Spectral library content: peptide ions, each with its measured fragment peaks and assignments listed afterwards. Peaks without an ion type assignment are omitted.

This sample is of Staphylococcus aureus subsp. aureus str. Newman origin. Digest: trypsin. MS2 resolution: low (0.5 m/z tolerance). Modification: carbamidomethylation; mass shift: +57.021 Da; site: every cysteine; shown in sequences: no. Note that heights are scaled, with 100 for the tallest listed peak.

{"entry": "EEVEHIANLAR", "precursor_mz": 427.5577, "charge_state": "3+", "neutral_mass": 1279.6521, "peakList": [[157.09, 4, "y1-H2O"], [237.15, 9, "y4++"], [241.03, 21, "b2-H2O"], [246.18, 29, "y2"], [272.65, 9, "y5++"], [340.14, 29, "b3-H2O"], [341.59, 40, "y9+++"], [359.30, 18, "y3"], [395.68, 61, "b7-H2O++"], [397.75, 56, "y7++"], [473.29, 79, "y4"], [509.35, 20, "b9-H2O++"], [511.83, 100, "y9++"], [544.45, 14, "y5"], [576.69, 5, "y10++"], [657.51, 5, "y6"], [719.32, 30, "b6-H2O"], [790.46, 14, "b7-H2O"], [904.58, 15, "b8-H2O"]]}
Chance of being right: 0.99

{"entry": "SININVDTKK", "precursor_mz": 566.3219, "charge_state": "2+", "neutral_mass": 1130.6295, "peakList": [[173.07, 17, "a2"], [201.10, 13, "b2"], [315.14, 20, "b3"], [376.25, 13, "y3"], [428.23, 6, "b4"], [466.35, 100, "y8++"], [491.35, 17, "y4"], [557.50, 80, "precursor-H2O++"], [590.40, 14, "y5"], [591.48, 6, "y5 M+1"], [623.44, 5, "b6-H2O"], [641.50, 8, "b6"], [687.42, 8, "y6-NH3"], [704.47, 77, "y6"], [705.48, 12, "y6 M+1"], [756.27, 8, "b7"], [817.51, 37, "y7"], [914.55, 15, "y8-NH3"], [931.55, 96, "y8"], [932.58, 12, "y8 M+1"]]}
Chance of being right: 0.99

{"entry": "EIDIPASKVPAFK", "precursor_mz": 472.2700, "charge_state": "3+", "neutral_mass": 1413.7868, "peakList": [[225.17, 7, "b2-H2O"], [294.23, 4, "y2"], [340.17, 5, "b3-H2O"], [379.77, 8, "y7-H2O++"], [388.87, 17, "y7++"], [424.28, 56, "y8++"], [453.28, 56, "b4-H2O"], [462.41, 80, "y4"], [529.41, 24, "y10++"], [561.44, 24, "y5"], [586.90, 100, "y11++"], [689.49, 10, "y6"], [776.70, 74, "y7"], [830.64, 5, "y8-NH3"], [836.66, 8, "b8-H2O"], [847.54, 19, "y8"]]}
Chance of being right: 0.99

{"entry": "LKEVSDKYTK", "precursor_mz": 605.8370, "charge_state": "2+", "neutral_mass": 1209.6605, "peakList": [[242.17, 8, "b2"], [371.21, 17, "b3"], [470.46, 8, "b4"], [539.41, 24, "y4"], [549.18, 34, "y9++"], [596.66, 100, "precursor-H2O++"], [654.51, 8, "y5"], [672.44, 21, "b6"], [741.46, 24, "y6"], [800.56, 12, "b7"], [840.54, 40, "y7"], [951.51, 19, "y8-H2O"], [969.57, 73, "y8"], [1064.69, 12, "b9"]]}
Chance of being right: 0.99

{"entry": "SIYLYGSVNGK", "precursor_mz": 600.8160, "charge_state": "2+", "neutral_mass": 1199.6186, "peakList": [[364.17, 31, "b3"], [449.36, 18, "a4"], [459.38, 9, "b4-H2O"], [477.21, 27, "b4"], [500.82, 49, "y9++"], [504.32, 12, "y5"], [561.33, 82, "y6"], [591.64, 34, "precursor-H2O++"], [622.36, 15, "b5-H2O"], [640.32, 18, "b5"], [679.38, 7, "b6-H2O"], [697.49, 6, "b6"], [724.44, 100, "y7"], [837.54, 35, "y8"], [997.58, 8, "b9"], [1000.54, 71, "y9"]]}
Chance of being right: 0.99

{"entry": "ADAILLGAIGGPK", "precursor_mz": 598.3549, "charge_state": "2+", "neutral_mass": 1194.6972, "peakList": [[244.17, 15, "y2"], [301.21, 30, "y3"], [358.26, 44, "y4"], [371.19, 24, "b4"], [413.33, 16, "y9++"], [456.35, 17, "a5"], [471.38, 40, "y5"], [484.34, 64, "b5"], [542.42, 36, "y6"], [589.30, 70, "precursor-H2O++"], [654.57, 24, "b7"], [712.52, 100, "y8"], [825.61, 91, "y9"], [838.62, 23, "b9"], [839.71, 16, "b9 M+1"], [895.62, 46, "b10"]]}
Chance of being right: 0.99